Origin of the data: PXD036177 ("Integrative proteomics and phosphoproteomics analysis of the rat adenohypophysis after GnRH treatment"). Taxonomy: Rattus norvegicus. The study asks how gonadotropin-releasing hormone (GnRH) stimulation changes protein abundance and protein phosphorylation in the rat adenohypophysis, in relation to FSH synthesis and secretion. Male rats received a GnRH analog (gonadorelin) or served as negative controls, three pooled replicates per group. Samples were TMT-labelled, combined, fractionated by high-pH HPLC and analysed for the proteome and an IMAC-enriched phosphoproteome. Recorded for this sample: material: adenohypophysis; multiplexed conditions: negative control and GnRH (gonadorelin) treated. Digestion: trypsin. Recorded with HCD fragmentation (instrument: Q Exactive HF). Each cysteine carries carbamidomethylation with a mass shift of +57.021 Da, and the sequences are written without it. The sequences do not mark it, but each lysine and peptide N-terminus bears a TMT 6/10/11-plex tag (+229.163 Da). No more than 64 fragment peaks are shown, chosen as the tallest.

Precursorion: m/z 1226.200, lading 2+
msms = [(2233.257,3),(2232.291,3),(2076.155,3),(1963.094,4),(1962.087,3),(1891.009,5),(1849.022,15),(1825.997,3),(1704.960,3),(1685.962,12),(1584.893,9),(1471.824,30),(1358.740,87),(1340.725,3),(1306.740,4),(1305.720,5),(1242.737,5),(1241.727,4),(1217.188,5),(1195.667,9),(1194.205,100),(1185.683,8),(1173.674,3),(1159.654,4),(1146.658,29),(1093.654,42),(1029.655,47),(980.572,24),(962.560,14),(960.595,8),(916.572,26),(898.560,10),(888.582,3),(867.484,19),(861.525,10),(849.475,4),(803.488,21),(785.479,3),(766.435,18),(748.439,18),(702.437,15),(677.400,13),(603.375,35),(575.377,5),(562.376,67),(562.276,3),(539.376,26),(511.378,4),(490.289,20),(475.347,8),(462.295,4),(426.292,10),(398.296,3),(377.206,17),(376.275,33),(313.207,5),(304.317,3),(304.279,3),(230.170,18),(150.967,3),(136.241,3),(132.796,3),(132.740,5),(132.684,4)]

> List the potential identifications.
M(ox)LIYTILPDGEVIADSVK, probability 99%

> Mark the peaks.
cleaved tag (230.170) | y(1) (376.275) | b(1) (377.206) | b(2)-CH4SO (426.292) | a(2) (462.295) | y(2) (475.347) | b(2) (490.289) | b(3)-CH4SO (539.376) | y(3) (562.376) | a(3) (575.377) | b(3) (603.375) | y(4) (677.400) | b(4)-CH4SO (702.437) | y(5) (748.439) | b(4) (766.435) | b(5)-CH4SO (803.488) | b(5)-H2O (849.475) | y(6) (861.525) | b(5) (867.484) | b(6)-CH4SO (916.572) | y(7) (960.595) | b(6)-H2O (962.560) | b(6) (980.572) | b(7)-CH4SO (1029.655) | b(7) (1093.654) | y(9) (1146.658) | precursor-H2O²⁺ (1217.188) | b(9)-CH4SO (1241.727) | b(9)-CH4SO+i (1242.737) | b(9) (1305.720) | y(11)-H2O (1340.725) | y(11) (1358.740) | y(12) (1471.824) | y(13) (1584.893) | y(14) (1685.962) | y(15) (1849.022) | y(16) (1962.087) | y(16)+i (1963.094)